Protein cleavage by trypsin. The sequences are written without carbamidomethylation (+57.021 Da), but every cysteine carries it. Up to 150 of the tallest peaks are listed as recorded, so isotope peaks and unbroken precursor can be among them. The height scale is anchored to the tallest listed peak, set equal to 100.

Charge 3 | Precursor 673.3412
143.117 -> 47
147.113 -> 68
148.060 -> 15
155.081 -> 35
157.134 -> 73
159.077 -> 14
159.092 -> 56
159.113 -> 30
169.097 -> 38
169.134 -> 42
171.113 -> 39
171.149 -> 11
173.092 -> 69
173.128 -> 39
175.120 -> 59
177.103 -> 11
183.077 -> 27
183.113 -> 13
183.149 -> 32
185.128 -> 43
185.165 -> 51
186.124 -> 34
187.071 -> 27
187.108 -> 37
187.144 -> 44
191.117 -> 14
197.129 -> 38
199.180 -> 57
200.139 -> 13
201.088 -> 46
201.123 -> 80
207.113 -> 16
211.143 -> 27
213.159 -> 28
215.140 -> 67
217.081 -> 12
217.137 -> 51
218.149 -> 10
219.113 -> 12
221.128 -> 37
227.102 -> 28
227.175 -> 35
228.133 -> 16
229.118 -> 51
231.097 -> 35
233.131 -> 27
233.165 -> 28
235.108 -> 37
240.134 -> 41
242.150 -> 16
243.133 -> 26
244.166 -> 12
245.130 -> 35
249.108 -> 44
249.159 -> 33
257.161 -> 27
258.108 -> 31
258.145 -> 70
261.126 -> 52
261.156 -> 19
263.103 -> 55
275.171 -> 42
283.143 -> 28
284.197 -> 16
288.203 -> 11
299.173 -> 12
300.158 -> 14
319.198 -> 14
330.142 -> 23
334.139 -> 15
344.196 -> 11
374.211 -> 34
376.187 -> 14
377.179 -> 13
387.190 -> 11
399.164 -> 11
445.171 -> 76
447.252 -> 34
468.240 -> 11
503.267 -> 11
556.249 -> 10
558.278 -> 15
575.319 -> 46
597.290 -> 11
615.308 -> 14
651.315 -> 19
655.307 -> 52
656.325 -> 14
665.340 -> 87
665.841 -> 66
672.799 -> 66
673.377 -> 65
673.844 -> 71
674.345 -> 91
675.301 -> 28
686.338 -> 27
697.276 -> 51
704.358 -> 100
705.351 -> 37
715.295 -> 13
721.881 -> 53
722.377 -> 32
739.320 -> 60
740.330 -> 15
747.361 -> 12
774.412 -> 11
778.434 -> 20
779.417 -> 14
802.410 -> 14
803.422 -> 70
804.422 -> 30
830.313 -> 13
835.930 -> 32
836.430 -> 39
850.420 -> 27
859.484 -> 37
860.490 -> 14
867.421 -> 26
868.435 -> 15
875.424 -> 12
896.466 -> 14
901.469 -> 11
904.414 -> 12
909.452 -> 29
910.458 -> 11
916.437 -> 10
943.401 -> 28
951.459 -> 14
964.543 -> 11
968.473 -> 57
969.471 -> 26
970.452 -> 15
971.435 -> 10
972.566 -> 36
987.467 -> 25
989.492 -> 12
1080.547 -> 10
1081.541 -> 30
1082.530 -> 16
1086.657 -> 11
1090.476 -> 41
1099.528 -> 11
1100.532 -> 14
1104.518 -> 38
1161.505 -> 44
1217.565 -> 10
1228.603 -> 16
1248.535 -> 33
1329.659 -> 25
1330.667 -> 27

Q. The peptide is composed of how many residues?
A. Number of residues: 17.

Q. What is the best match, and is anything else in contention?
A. EAFDLITFLTKGEYDQK
Confidence: confident
Alternative assignments: -

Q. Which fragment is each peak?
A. 665.340 -> y11²⁺ | 445.171 -> b4-H2O | 258.145 -> y2-NH3 | 173.092 -> a2 | 147.113 -> y1 | 665.841 -> y11²⁺+i | 739.320 -> y6 | 968.473 -> y8 | 721.881 -> y12²⁺ | 201.088 -> b2 | 275.171 -> y2 | 836.430 -> y14²⁺+i | 835.930 -> y14²⁺ | 722.377 -> y12²⁺+i | 1081.541 -> y9 | 909.452 -> y15²⁺ | 257.161 -> y2-H2O | 183.077 -> b2-H2O | 1330.667 -> y11+i | 867.421 -> y7 | 969.471 -> y8+i | 1329.659 -> y11 | 330.142 -> b3-H2O | 778.434 -> y13²⁺ | 1228.603 -> y10 | 740.330 -> y6+i | 334.139 -> int. AFD | 951.459 -> y8-NH3 | 656.325 -> y11-H2O²⁺ | 376.187 -> int. FDL
Likely also present: AADFVQGLIDDAVEQGATAK, charge 3, m/z 673.67; its peaks: 218.149 -> y2 | 258.108 -> b3 | 319.198 -> y3 | 447.252 -> y5 | 704.358 -> y7 | 802.410 -> b8 | 803.422 -> y8 | 989.492 -> y10 | 1104.518 -> y11